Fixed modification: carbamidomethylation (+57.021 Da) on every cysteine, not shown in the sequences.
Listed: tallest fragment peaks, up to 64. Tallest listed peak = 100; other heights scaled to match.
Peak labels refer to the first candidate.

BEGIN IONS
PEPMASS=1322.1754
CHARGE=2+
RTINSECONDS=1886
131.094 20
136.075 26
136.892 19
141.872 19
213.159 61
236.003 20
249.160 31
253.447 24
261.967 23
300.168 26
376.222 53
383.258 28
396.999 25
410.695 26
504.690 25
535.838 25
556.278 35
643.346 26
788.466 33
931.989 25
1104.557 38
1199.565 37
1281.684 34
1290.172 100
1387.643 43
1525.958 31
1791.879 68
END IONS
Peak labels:
m/z 136.075: Imm-Y
m/z 213.159: b2
m/z 300.168: internal-NGK
m/z 376.222: b3
m/z 556.278: y4
m/z 643.346: b6-NH3
m/z 788.466: b7
m/z 1290.172: prec-CH4SO++
m/z 1387.643: y11
m/z 1791.879: y15-CH4SO
Putative peptide: IVYLNGKPNKEPENVQYTYM(ox)VK
Confidence in the match: tentative
Neutral mass: 2642.336 Da

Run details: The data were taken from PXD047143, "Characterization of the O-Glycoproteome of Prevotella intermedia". Species of origin: Prevotella intermedia ATCC 25611 = DSM 20706. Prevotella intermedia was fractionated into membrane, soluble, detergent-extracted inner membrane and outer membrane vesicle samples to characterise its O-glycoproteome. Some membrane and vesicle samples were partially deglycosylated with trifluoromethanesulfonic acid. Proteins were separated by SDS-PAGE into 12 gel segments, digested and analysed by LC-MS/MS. Recorded for this sample: strain: ATCC 25611. The digesting enzyme was trypsin. Tandem mass spectra were obtained on Orbitrap Fusion Lumos.